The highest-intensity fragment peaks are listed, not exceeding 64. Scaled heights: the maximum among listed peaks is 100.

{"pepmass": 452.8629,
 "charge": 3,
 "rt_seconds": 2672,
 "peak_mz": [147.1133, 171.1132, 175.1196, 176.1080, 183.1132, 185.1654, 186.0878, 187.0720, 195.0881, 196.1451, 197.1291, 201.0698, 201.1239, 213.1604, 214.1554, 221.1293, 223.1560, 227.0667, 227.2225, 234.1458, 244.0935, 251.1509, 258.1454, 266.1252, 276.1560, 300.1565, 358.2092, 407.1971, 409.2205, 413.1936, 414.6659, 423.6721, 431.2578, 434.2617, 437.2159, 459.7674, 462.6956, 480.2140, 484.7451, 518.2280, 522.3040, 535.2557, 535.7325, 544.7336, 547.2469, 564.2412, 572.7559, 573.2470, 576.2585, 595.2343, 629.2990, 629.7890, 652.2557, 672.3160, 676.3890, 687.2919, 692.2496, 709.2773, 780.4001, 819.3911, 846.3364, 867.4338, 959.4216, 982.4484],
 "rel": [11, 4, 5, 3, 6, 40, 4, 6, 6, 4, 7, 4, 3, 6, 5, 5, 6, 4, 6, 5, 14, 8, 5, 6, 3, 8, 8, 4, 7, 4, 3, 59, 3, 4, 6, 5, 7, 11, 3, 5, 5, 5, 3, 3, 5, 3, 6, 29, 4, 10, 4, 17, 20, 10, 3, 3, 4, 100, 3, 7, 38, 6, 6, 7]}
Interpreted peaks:
147.1133  y1 +K
276.1560  y2 +E
407.1971  y3 +M
535.2557  y4 +Q
672.3160  y5 +H
819.3911  y6 +F
982.4484  y7 +Y
258.1454  y2-H2O
518.2280  y4-NH3
547.2469  y8-NH3++
Hits:
#1 MDQYFHQMEK	probable, 90%
Matched intensity: 10%
Protein's organism: Danio rerio

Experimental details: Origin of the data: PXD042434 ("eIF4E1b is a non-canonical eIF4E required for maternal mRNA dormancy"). Taxon: Danio rerio. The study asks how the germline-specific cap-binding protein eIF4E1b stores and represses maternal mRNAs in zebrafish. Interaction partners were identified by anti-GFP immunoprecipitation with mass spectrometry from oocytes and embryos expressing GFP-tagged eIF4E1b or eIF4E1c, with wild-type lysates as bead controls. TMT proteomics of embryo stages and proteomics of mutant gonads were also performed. The digestion used trypsin. Fragmentation used: HCD.